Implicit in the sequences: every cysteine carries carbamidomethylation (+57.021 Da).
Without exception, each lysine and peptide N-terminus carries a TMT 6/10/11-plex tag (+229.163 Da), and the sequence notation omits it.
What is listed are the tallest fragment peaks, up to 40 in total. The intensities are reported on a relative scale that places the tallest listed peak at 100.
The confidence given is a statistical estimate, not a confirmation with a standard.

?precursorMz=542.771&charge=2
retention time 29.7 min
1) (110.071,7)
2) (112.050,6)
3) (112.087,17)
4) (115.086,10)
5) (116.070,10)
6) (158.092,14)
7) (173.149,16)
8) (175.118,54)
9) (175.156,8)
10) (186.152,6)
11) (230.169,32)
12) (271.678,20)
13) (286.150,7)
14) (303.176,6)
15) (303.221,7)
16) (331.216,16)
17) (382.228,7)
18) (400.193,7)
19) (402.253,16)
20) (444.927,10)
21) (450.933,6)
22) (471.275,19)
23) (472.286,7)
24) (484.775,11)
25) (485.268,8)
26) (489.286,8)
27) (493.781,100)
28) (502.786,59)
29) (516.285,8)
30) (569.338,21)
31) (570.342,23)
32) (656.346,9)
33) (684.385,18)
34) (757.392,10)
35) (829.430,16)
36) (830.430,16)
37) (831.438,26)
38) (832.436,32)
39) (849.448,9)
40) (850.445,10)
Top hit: TAS[Phospho]VNQR (high)
Theoretical neutral mass: 1083.5277 Da
Matched intensity: 51%
Organism: Homo sapiens
Neutral mass: 1083.527 Da
Annotation: 112.087 immonium R-NH3 | 158.092 y1-NH3 | 175.118 y1 | 230.169 tag ion | 286.150 y2-NH3 | 303.176 y2 | 303.221 a1 | 331.216 b1 | 400.193 y3-NH3 | 402.253 b2 | 471.275 b3-H3PO4 | 493.781 parent-H3PO4(2+) | 516.285 y4 | 570.342 b4-H3PO4 | 656.346 y6-H3PO4 | 684.385 b5-H3PO4

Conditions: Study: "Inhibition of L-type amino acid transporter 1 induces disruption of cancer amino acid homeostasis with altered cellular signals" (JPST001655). Source organism: Homo sapiens. The sample: material: biliary tract cancer cells; strain: KKU-100; time: 15 min; extract: Fe(III)-IMAC phosphopeptide enrichment. Proteolysis: trypsin. The mass spectrometer used for acquisition was Q Exactive.